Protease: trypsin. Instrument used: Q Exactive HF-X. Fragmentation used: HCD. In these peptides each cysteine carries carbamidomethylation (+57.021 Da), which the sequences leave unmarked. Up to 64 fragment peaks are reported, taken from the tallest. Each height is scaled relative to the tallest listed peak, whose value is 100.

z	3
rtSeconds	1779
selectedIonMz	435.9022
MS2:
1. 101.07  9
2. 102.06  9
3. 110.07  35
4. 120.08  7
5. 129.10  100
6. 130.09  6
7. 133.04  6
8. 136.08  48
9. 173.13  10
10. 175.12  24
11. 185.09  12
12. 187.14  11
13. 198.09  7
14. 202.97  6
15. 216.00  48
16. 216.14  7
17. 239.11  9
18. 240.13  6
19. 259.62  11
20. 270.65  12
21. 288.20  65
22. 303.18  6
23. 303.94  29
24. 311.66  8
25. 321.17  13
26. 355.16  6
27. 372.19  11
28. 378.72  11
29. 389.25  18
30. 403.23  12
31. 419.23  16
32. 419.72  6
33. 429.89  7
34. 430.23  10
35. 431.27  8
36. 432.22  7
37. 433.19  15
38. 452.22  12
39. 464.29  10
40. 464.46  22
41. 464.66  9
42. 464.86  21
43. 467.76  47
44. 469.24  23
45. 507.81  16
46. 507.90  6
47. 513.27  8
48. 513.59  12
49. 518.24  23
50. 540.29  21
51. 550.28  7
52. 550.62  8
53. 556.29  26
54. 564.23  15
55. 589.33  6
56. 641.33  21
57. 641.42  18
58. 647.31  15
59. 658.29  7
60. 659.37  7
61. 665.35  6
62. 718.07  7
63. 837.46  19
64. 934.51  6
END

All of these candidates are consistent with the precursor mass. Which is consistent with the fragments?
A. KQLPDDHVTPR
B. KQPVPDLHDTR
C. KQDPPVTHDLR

C; KQDPPVTHDLR.

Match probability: 99%
Assigned peaks:
m/z 101.07: Q immonium
m/z 110.07: H immonium
m/z 175.12: y1
m/z 240.13: b2-NH3
m/z 270.65: y4^2
m/z 288.20: y2
m/z 321.17: y5^2
m/z 355.16: b3-NH3
m/z 372.19: b3
m/z 403.23: y3
m/z 419.23: y7^2
m/z 429.89: precursor-H2O^3
m/z 430.23: precursor-NH3^3
m/z 452.22: b4-NH3
m/z 467.76: y8^2
m/z 469.24: b4
m/z 540.29: y4
m/z 641.33: y5
m/z 647.31: internal PPVTHD
m/z 665.35: b6
m/z 837.46: y7
m/z 934.51: y8